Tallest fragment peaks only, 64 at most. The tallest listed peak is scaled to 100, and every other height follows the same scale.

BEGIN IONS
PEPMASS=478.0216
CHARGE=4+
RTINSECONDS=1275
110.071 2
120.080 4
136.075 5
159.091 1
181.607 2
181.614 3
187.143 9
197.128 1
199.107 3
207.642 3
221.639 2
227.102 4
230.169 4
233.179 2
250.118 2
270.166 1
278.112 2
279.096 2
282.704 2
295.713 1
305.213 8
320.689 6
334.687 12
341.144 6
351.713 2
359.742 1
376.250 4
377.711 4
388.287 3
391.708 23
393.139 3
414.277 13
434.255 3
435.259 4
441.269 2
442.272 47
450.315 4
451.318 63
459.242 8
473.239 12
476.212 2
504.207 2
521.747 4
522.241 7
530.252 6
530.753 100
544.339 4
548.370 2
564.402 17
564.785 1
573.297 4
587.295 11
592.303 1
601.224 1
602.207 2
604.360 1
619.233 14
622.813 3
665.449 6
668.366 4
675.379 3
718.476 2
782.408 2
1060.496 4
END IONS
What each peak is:
y(1)	451.318
y(2)	564.402
y(2)++	282.704
y(3)	665.449
b(1)	442.272
b(1)++	221.639
b(2)++	270.166
b(3)	668.366
b(3)++	334.687
b(4)	782.408
b(4)++	391.708
b(5)++	473.239
b(6)	1060.496
b(6)++	530.753
b(7)++	587.295
b(8)++	622.813
y(4)-H2O	718.476
y(4)-H2O++	359.742
b(6)-H2O++	521.747
b(6)-NH3++	522.241
a(1)	414.277
PE-CO internal	199.107
PE internal	227.102
NY-CO internal	250.118
NY internal	278.112
YD internal	279.096
PEN internal	341.144
NYD internal	393.139
PENY internal	504.207
PENYD internal	619.233
immonium H	110.071
immonium Y	136.075
whole tag	305.213
Top hit: [TMTpro]-HPENYDLATLK[TMTpro] [near certain]
Chemical formula: C74[13C]14H139N17[15N]4O25
Precursor error: -1.5 ppm
Explained intensity: 80%
Neutral mass: 1908.057 Da

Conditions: The sample derives from Homo sapiens. The study asks why Merkel cell carcinoma cells are sensitive to PRMT5 inhibition. Cells were treated with a PRMT5 inhibitor for 4, 8 or 12 days and profiled by multiplexed TMT proteomics, alongside CRISPR screening and transcriptome analysis of detained intron splicing. Digestion enzyme: trypsin. Measured on Orbitrap Eclipse (HCD).